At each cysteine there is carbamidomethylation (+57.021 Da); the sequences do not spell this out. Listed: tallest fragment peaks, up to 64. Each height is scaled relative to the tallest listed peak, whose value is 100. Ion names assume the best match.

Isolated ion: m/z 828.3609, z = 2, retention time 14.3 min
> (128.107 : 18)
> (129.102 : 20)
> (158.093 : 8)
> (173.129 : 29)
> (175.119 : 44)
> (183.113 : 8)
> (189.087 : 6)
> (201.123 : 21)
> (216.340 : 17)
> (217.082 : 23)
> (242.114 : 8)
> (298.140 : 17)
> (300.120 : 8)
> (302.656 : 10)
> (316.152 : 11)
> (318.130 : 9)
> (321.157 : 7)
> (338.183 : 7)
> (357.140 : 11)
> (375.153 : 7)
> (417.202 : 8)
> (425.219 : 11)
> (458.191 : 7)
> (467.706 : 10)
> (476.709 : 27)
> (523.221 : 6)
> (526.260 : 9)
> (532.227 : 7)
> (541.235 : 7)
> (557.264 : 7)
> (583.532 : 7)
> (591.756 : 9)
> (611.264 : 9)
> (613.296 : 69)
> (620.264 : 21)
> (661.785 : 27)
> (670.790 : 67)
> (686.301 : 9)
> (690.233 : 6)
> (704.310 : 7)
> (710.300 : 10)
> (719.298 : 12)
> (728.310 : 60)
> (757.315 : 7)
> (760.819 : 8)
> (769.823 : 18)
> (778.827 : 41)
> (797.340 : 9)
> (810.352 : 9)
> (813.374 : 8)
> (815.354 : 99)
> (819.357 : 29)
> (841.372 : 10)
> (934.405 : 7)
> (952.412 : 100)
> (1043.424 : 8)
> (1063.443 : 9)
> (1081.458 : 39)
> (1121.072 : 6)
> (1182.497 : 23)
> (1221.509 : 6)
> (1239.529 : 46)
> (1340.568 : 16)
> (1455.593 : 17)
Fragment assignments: 158.093 is y1-NH3, 173.129 is a2, 175.119 is y1, 183.113 is b2-H2O, 189.087 is int(ST), 201.123 is b2, 217.082 is int(TD), 298.140 is b3-H2O, 300.120 is int(TDT-H2O), 316.152 is b3, 318.130 is int(TDT), 321.157 is y2-NH3, 338.183 is y2, 375.153 is int(TDTG), 417.202 is b4, 425.219 is y3, 467.706 is y8-H2O^2, 476.709 is y8^2, 526.260 is y4, 532.227 is y9-H2O^2, 541.235 is y9^2, 557.264 is b6-H2O, 591.756 is y10^2, 611.264 is y11-H2O^2, 613.296 is y5, 620.264 is y11^2, 661.785 is y12-H2O^2, 670.790 is y12^2, 686.301 is b7-H2O, 704.310 is b7, 710.300 is y6-H2O, 719.298 is y13-H2O^2, 728.310 is y6, 769.823 is y14-H2O^2, 778.827 is y14^2, 797.340 is y7-H2O, 813.374 is a8, 815.354 is y7, 819.357 is parent-H2O^2, 841.372 is b8, 934.405 is y8-H2O, 952.412 is y8, 1043.424 is b10, 1063.443 is y9-H2O, 1081.458 is y9, 1182.497 is y10, 1221.509 is y11-H2O, 1239.529 is y11, 1340.568 is y12, 1455.593 is y13
Candidate: VTDTGTEHSDSTSYR
Certainty: 99%
Calculated mass: 1654.7071 Da
Precursor mass error: +0.1 ppm
Explained intensity: 89%
Backbone bonds with an ion: 14 of 14
From protein: Fragile X mental retardation syndrome (EmuJ_000853200, A0A068Y817)
Location: 479-493
Protein's organism: Echinococcus multilocularis
Measured neutral mass: 1654.707 Da
Residues the ladder does not order: none

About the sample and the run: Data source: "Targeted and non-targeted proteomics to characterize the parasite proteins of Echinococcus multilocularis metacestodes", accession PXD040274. organism=Echinococcus multilocularis. The sample: material: metacestode vesicle tissue; method: nanoLC C18, Q Exactive, data-dependent label-free. The digest was prepared with trypsin. Fragmentation = HCD.